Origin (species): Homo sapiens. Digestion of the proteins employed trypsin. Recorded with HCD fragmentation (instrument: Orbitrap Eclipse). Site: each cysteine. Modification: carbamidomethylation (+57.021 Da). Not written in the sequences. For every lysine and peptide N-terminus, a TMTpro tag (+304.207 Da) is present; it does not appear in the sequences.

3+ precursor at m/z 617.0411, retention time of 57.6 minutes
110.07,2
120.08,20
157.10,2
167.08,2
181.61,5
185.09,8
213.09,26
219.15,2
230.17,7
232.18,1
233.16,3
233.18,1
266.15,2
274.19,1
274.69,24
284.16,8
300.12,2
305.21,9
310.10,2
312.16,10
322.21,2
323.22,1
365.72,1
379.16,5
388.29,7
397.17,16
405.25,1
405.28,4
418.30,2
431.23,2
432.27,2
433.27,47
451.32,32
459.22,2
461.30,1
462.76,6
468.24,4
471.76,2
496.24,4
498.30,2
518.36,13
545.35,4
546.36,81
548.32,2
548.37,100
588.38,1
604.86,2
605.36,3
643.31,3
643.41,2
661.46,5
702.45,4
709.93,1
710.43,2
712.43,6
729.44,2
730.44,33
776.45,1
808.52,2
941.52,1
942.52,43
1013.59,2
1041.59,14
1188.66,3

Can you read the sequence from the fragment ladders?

The precursor has m/z 617.0411 and charge 3+, which gives a neutral mass of 1848.101 Da.

Here is the y series, read from the C-terminus and starting from water plus a proton (19.018):
y1 451.32: +432.30 = K(+304.21)
y2 548.37: +97.05 = P
y3 661.46: +113.09 = L/I
y4 808.52: +147.06 = F
Last y ion to whole peptide (MH+): 1040.59 = an open gap

b ladder from the N-terminus, baseline proton = 1.007:
b1 433.27: +432.26 = Q with the terminal +304.21
b2 546.36: +113.09 = L/I
b3 643.41: +97.05 = P
b4 730.44: +87.03 = S
b6 942.52: +212.08 = maybe D + P; order not shown
b7 1041.59: +99.07 = V
b8 1188.66: +147.07 = F
Final b -> MH+ less water: 642.44 = an open gap

Putting the steps together: QLPS[gap 212.08]VFLPK. This is not a full sequence. L = Leu or Ile.

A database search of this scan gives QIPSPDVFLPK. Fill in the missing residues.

212.08 Da is PD, whose residues add up to 212.080.
Whole peptide: calculated 1848.101 Da, measured 1848.101.

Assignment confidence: 0.99
Identified fragments: F immonium at 120.08; internal PS-CO at 157.10; internal PS-H2O at 167.08; internal PS at 185.09; internal PD at 213.09; y2²⁺ at 274.69; internal SPD at 300.12; whole tag at 305.21; internal PDV at 312.16; internal PSPD at 397.17; a1 at 405.28; b1 at 433.27; y1 at 451.32; internal PDVF at 459.22; internal PSPDV at 496.24; a2 at 518.36; b2 at 546.36; y2 at 548.37; internal PSPDVF at 643.31; b3 at 643.41; y3 at 661.46; a4 at 702.45; b4-H2O at 712.43; b4 at 730.44; y4 at 808.52; b6 at 942.52; a7 at 1013.59; b7 at 1041.59; b8 at 1188.66